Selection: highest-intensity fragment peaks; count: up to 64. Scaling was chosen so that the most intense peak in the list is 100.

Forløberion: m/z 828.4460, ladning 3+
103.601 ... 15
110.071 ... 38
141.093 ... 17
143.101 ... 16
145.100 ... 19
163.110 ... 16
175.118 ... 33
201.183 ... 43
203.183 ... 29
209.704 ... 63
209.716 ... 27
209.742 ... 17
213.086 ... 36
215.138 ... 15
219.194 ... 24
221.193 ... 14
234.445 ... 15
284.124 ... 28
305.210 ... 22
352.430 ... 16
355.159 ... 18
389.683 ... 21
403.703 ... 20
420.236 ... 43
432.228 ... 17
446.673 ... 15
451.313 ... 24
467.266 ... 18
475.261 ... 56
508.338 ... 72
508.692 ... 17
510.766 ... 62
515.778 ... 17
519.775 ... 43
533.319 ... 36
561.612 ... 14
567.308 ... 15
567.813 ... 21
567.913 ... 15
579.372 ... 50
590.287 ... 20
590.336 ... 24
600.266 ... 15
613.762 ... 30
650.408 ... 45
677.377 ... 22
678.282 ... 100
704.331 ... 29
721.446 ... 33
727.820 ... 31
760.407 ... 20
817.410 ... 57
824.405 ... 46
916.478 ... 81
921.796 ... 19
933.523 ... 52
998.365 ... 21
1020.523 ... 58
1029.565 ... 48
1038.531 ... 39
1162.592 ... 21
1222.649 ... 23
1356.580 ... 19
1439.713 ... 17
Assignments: y1 451.313 | y2 508.338 | y3 579.372 | y4 650.408 | y5 721.446 | y7 933.523 | y7++ 467.266 | y9 1162.592 | b1 420.236 | b2 533.319 | b3 590.336 | b4 677.377 | b5 824.405 | b7 1038.531 | b9 1222.649 | y8-NH3++ 515.778 | b5-CH4SO 760.407 | b7-H2O 1020.523 | internal PDA 284.124 | internal PDAA 355.159 | cleaved tag 305.210
Assignment: (+304.21)-DLGSM(+15.99)LTLAVDNPDAAAGK(+304.21)
Confidence: 99%
Other contenders: n/a
Modifications: an iTRAQ 8-plex tag on the N-terminus, oxidation on M5 and an iTRAQ 8-plex tag on K19
Molecular formula: C92[13C]14H179N27[15N]2O36S
Monoisotopic mass: 2482.3199 Da
Precursor error: -1.5 ppm
Share of listed intensity explained: 36%
Backbone bonds with an ion: 14 of 18
Neutral mass: 2482.316 Da

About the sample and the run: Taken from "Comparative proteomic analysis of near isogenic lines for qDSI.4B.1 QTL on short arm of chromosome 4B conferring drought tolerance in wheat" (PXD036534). Sample organism: Triticum aestivum. Experimental condition: strain: near-isogenic line pair qDSI.4B.1-8; material: flag leaf; time: 7 days after anthesis; fraction: 8. The digesting enzyme was trypsin. The instrument in this experiment was Q Exactive HF.